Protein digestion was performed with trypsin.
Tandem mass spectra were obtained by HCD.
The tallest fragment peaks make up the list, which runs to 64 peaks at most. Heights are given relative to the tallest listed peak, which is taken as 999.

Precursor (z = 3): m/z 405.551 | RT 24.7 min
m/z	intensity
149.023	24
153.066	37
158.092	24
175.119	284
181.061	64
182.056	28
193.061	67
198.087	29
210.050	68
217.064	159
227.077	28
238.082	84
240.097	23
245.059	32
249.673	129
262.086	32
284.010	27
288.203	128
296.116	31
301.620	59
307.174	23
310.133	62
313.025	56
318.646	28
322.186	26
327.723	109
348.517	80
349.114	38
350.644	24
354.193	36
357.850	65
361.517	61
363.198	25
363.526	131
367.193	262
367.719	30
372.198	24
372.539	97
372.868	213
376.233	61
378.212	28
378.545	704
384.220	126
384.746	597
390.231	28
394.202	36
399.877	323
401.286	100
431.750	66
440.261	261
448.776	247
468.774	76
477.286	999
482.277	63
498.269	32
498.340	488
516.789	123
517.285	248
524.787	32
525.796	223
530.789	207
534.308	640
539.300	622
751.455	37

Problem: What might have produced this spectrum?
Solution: M[Oxidation]NGQNRPLIR
Certainty: secure, 99%

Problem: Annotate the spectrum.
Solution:
y1-NH3 158.092
y1 175.119
b2-CH4SO 198.087
b2-NH3 245.059
y4²⁺ 249.673
b2 262.086
y2 288.203
y5²⁺ 327.723
b6-NH3²⁺ 350.644
y6-NH3²⁺ 376.233
parent-CH4SO³⁺ 384.220
y6²⁺ 384.746
parent-NH3³⁺ 399.877
y3 401.286
y7-NH3²⁺ 440.261
y7²⁺ 448.776
y8-NH3²⁺ 468.774
y8²⁺ 477.286
y4 498.340
y9-NH3²⁺ 525.796
y9²⁺ 534.308
y6-NH3 751.455

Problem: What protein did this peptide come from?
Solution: Erythroid transcription factor (GATA1, P15976), residues 234 to 243.

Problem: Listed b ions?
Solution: b2.